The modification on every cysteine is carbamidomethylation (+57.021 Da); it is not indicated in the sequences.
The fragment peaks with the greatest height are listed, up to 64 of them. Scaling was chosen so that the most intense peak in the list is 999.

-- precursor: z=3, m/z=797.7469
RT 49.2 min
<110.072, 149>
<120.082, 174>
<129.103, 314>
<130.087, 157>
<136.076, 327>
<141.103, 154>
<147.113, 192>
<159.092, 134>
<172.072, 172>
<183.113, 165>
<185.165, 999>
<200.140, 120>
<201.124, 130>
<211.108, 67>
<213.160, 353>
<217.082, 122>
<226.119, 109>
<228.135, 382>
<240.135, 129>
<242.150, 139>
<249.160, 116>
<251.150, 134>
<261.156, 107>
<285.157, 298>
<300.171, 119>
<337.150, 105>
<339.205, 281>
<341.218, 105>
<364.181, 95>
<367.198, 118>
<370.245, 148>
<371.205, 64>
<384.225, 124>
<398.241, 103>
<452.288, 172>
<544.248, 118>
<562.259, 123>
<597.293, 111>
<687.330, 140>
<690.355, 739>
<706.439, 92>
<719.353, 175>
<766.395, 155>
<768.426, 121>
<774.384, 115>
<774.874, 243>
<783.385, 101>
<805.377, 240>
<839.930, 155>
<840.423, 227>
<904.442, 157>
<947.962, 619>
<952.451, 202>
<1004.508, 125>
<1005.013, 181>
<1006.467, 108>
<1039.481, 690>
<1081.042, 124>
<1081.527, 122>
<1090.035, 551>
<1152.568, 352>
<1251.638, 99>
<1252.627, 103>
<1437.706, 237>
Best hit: VLGNLSEIQGEVLSFDGNRTDK [confident]
Modified residues: none
Elemental formula: C102H167N29O37
Calculated mass: 2390.2078 Da
Mass error: +4.6 ppm
Share of listed intensity explained: 71%
Protein's organism: Homo sapiens
Measured neutral mass: 2390.219 Da
Assignments: 120.082 -> imm. F | 129.103 -> y1-H2O+ | 130.087 -> y1-NH3+ | 147.113 -> y1+ | 172.072 -> int. GN | 183.113 -> int. LS-H2O | 185.165 -> a2+ | 200.140 -> int. NL-CO | 201.124 -> int. LS | 213.160 -> b2+ | 217.082 -> int. SE | 228.135 -> int. NL | 242.150 -> int. IQ | 285.157 -> int. LGN | 367.198 -> b4-NH3+ | 384.225 -> b4+ | 398.241 -> int. LGNL | 690.355 -> y6+ | 719.353 -> y13++ | 774.384 -> y14-H2O++ | 774.874 -> y14-NH3++ | 783.385 -> y14++ | 805.377 -> y7+ | 839.930 -> y15++ | 904.442 -> y16++ | 947.962 -> y17++ | 952.451 -> y8+ | 1004.508 -> y18++ | 1005.013 -> y18++ 13C | 1039.481 -> y9+ | 1081.042 -> y20-H2O++ | 1081.527 -> y20-NH3++ | 1090.035 -> y20++ | 1152.568 -> y10+ | 1251.638 -> y11+ | 1437.706 -> y13+

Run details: Species sampled: Homo sapiens. Acquired with HCD fragmentation.